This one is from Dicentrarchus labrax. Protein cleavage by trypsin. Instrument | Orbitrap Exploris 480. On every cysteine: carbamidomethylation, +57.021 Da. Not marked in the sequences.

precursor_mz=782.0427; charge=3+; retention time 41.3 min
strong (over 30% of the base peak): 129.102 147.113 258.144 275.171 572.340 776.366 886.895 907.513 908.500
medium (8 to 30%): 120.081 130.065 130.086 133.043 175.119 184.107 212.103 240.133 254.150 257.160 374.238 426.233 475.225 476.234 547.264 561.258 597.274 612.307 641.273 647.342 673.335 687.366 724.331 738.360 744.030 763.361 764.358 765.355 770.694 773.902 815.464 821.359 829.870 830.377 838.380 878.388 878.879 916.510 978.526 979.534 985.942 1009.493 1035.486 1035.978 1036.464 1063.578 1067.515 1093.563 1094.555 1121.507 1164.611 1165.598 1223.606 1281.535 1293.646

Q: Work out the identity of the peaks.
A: 147.113 = y1 | 275.171 = y2 | 374.238 = y3 | 572.340 = y5 | 687.366 = y6 | 815.464 = y7 | 916.510 = y8 | 1063.578 = y9 | 1223.606 = y10 | 612.307 = y10^2 | 1009.493 = y17^2 | 673.335 = y17^3 | 744.030 = y19^3 | 212.103 = b2 | 597.274 = b5 | 838.380 = b8 | 1121.507 = b10 | 561.258 = b10^2 | 1281.535 = b11 | 641.273 = b11^2 | 886.895 = b15^2 | 985.942 = b17^2 | 1035.486 = b18^2 | 129.102 = y1-18 | 130.086 = y1-17 | 257.160 = y2-18 | 258.144 = y2-17 | 821.359 = b8-17 | 878.388 = b15-17^2 | 184.107 = a2 | 776.366 = precursor-17^3 | 426.233 = internal-PTVQ | 120.081 = immonium F | 133.043 = immonium C(cam)

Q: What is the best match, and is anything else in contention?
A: NPDNRPSGPWCFTKDPTVQK [very high, 99%]